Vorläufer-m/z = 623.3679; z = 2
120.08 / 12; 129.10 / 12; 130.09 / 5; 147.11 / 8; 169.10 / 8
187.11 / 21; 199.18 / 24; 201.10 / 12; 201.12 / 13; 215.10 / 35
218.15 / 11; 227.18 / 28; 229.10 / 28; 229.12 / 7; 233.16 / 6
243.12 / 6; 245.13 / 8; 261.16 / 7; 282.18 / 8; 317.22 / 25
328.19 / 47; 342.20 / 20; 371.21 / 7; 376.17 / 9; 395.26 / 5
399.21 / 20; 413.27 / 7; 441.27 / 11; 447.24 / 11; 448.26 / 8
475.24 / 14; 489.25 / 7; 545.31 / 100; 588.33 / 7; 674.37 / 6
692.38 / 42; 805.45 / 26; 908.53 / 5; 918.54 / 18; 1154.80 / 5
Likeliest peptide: VDILLFPMVAK
Reliability: 99%
Other contenders: n/a
PTMs: none
Calculated mass: 1244.7203 Da
Precursor mass error: +0.8 ppm
Bonds covered: 9 of 10
Order not shown by the fragments: V1-D2
Assigned peaks: 120.08 = immonium F, 129.10 = y1-18, 130.09 = y1-17, 147.11 = y1, 187.11 = a2, 199.18 = int. IL-28, 201.10 = int. PM-28, 201.12 = y2-17, 215.10 = b2, 218.15 = y2, 227.18 = int. IL, 229.10 = int. PM, 233.16 = int. LF-28, 245.13 = int. FP, 261.16 = int. LF, 317.22 = y3, 328.19 = b3, 342.20 = int. DIL, 376.17 = int. FPM, 399.21 = int. PMVA, 441.27 = b4, 448.26 = y4, 475.24 = int. FPMV, 545.31 = y5, 692.38 = y6, 805.45 = y7, 918.54 = y8

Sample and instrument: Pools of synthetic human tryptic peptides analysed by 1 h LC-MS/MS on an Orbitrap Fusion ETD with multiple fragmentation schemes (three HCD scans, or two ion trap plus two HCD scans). Fragmentation used: HCD. No biological sample was used; the peptides were synthesised.